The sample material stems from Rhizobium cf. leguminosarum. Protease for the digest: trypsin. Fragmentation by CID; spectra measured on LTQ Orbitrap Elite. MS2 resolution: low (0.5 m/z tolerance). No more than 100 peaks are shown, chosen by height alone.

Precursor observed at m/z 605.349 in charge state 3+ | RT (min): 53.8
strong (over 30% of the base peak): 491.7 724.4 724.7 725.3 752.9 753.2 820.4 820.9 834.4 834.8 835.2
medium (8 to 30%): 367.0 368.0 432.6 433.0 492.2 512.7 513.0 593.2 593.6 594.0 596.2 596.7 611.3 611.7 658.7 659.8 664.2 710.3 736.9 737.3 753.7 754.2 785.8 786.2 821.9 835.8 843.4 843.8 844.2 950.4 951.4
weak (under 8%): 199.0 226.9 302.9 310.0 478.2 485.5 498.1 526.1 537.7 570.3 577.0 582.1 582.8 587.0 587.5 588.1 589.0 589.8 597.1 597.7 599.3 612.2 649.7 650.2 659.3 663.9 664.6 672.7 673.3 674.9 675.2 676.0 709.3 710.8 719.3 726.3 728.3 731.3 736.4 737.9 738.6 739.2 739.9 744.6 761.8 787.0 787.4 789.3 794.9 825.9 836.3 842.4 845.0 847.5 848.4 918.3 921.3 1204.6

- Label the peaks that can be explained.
  367.0 [y3] | 593.2 [y5] | 950.4 [y8] | 658.7 [y11^2] | 736.9 [y12^2] | 491.7 [y12^3] | 432.6 [b7^2] | 611.3 [b10^2] | 724.4 [b12^2] | 753.2 [b13^2] | 834.8 [b14^2] | 478.2 [y4-H2O] | 368.0 [y3+i] | 951.4 [y8+i]

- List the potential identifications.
  LIDRPIRPLFPEGYK
ID confidence: 0.99
Close rivals: nothing close

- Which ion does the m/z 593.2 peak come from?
  m/z 593.2 is identified as y5, representing the last 5 residues (PEGYK), charge 1+.

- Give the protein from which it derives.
  Polyribonucleotide nucleotidyltransferase (pnp, B5ZW24, Rhizobium leguminosarum), residues 94 to 108; it is shared, with other genes numbering 1.